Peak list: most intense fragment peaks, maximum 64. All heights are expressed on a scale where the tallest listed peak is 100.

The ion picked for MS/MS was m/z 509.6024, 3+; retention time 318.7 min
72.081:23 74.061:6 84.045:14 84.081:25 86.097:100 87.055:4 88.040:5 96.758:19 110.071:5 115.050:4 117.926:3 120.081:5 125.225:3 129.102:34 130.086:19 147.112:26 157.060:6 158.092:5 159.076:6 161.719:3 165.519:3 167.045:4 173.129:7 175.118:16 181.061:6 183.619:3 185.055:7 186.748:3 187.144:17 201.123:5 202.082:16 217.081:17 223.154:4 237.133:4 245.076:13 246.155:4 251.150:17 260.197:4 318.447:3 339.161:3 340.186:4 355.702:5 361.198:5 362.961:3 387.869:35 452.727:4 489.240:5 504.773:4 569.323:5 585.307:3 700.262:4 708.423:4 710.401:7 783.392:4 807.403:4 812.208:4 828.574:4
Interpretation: SNTSLNSIHQNAIK
Est. probability: 0.90
Competing matches: none close
Mods: none
Theoretical neutral mass: 1525.7849 Da
Precursor mass error: +0.3 ppm
Matched intensity: 48%
Cleavages seen: 5 of 13
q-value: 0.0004
Protein match: Actin-related protein 2/3 complex subunit (TRIADDRAFT_60814, B3S988)
Position in protein: 318-331
Precursor neutral mass: 1525.785 Da
Order not shown by the fragments: S1-N2, T3-S4, L5-I8, H9-A12
Peak identities:
72.081 23 ?
74.061 6 y1 2+
84.045 14 Imm-Q-NH3
84.081 25 Imm-K-NH3
86.097 100 Imm-L/I
87.055 4 Imm-N
88.040 5 ?
96.758 19 ?
110.071 5 Imm-H
115.050 4 ?
117.926 3 ?
120.081 5 ?
125.225 3 ?
129.102 34 y1-H2O
130.086 19 y1-NH3
147.112 26 y1
157.060 6 ?
158.092 5 ?
159.076 6 ?
161.719 3 ?
165.519 3 ?
167.045 4 ?
173.129 7 ?
175.118 16 ?
181.061 6 ?
183.619 3 ?
185.055 7 b2-NH3
186.748 3 ?
187.144 17 ?
201.123 5 ?
202.082 16 b2
217.081 17 ?
223.154 4 ?
237.133 4 ?
245.076 13 ?
246.155 4 ?
251.150 17 ?
260.197 4 y2
318.447 3 ?
339.161 3 ?
340.186 4 ?
355.702 5 y6 2+
361.198 5 ?
362.961 3 ?
387.869 35 ?
452.727 4 ?
489.240 5 ?
504.773 4 ?
569.323 5 y10 2+
585.307 3 ?
700.262 4 ?
708.423 4 ?
710.401 7 y6
783.392 4 ?
807.403 4 ?
812.208 4 ?
828.574 4 ?

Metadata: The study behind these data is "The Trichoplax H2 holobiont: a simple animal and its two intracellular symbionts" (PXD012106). The sample material stems from Trichoplax sp. H2. Recorded for this sample: material: whole animals. Proteolysis: trypsin. Tandem mass spectra were obtained on Q Exactive by means of HCD fragmentation.